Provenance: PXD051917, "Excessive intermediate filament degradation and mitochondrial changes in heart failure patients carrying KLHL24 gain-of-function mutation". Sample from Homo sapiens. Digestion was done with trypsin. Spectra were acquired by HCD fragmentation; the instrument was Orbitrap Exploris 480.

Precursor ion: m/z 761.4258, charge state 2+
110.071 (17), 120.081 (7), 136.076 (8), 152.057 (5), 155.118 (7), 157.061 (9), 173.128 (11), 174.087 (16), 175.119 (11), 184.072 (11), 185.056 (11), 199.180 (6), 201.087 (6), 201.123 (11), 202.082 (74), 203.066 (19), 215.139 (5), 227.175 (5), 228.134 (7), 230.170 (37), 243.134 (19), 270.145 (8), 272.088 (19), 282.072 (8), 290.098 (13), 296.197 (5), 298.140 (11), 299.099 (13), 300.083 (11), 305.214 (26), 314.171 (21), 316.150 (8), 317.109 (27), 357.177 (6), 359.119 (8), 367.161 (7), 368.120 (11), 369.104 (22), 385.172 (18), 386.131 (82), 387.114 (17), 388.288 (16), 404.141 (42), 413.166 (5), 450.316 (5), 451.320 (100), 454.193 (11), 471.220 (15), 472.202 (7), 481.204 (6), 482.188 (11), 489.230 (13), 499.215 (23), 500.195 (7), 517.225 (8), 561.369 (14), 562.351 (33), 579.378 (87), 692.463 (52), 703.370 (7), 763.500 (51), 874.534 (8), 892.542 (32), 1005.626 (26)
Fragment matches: 173.128 [int(SI-CO)]; 174.087 [a2]; 184.072 [b2-H2O]; 185.056 [b2-NH3]; 199.180 [int(IL-CO)]; 201.087 [int(EA)]; 201.123 [int(SI)]; 202.082 [b2]; 203.066 [int(SD)]; 215.139 [int(LE-CO)]; 227.175 [int(IL)]; 243.134 [int(LE)]; 272.088 [int(SDS-H2O)]; 290.098 [int(SDS)]; 298.140 [int(DSI-H2O)]; 299.099 [b3-H2O]; 300.083 [b3-NH3]; 305.214 [intact tag]; 314.171 [int(LEA)]; 316.150 [int(DSI)]; 317.109 [b3]; 386.131 [b4-H2O]; 387.114 [b4-NH3]; 404.141 [b4]; 451.320 [y1]; 489.230 [a5]; 499.215 [b5-H2O]; 500.195 [b5-NH3]; 517.225 [b5]; 561.369 [y2-H2O]; 562.351 [y2-NH3]; 579.378 [y2]; 692.463 [y3]; 763.500 [y4]; 874.534 [y5-H2O]; 892.542 [y5]; 1005.626 [y6]
Best hit: NSDSILEAIQK[TMTpro] - very strong
Modified residues: a TMTpro tag on K11; Molecular formula: C59[13C]7H113N15[15N]2O23; Calculated mass: 1520.8371 Da; Mass error: -0.0 ppm; Source protein: NADH dehydrogenase [ubiquinone] flavoprotein 2, mitochondrial (NDUFV2, P19404); Protein positions: 144-154; Taxon: Homo sapiens; Residues whose order the peaks leave open: N1-S2